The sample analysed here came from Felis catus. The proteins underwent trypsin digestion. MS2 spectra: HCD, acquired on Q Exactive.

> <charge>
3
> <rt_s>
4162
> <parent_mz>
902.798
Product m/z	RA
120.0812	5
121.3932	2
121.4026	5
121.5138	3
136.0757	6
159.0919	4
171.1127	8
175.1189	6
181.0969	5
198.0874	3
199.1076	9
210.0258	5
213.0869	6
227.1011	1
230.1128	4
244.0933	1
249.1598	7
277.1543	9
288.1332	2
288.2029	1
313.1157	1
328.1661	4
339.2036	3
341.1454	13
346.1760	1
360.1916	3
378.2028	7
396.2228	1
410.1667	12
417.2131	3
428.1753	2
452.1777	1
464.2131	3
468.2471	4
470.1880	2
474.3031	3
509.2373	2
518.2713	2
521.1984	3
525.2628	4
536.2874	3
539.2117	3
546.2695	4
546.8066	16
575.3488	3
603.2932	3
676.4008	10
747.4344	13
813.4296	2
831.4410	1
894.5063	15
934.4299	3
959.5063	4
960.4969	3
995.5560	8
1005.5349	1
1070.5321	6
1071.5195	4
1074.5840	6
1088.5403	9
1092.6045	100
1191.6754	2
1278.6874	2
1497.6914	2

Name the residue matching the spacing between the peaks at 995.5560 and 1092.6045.
That is a gap of 97.0485, so it matches proline (P) (residue mass 97.0528).

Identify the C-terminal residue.
That is arginine (R).

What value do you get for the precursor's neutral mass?
Result 2705.372 Da; calc: (m/z − 1.00728) × 3.

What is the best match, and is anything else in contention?
  YLTWGPLQEPDQSVPTFATTSVLR (confidence 99%)

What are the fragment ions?
y10 at 1092.6045 | y10²⁺ at 546.8066 | y8 at 894.5063 | y7 at 747.4344 | int. PDQ at 341.1454 | y6 at 676.4008 | b9 at 1088.5403 | b2 at 277.1543 | int. PT at 199.1076 | int. PT-CO at 171.1127 | y9 at 995.5560 | a2 at 249.1598 | b3 at 378.2028 | y1 at 175.1189 | immonium Y at 136.0757 | b9-H2O at 1070.5321 | y10-H2O at 1074.5840 | int. PD at 213.0869 | immonium F at 120.0812 | int. PT-H2O at 181.0969 | int. PTF-H2O at 328.1661 | int. PLQE at 468.2471 | immonium W at 159.0919 | b4-H2O at 546.2695 | b8 at 959.5063 | b9-NH3 at 1071.5195 | y5 at 575.3488 | int. PTFA at 417.2131 | b5-H2O at 603.2932 | y4 at 474.3031 | b3-H2O at 360.1916 | int. PLQ at 339.2036 | int. PDQS at 428.1753 | b13-H2O at 1497.6914 | int. QEPD at 470.1880 | y11 at 1191.6754 | int. TW at 288.1332 | b7-H2O at 813.4296 | int. EP at 227.1011 | int. GPLQ at 396.2228 | int. DQ at 244.0933 | b7 at 831.4410 | int. PTF at 346.1760 | y2 at 288.2029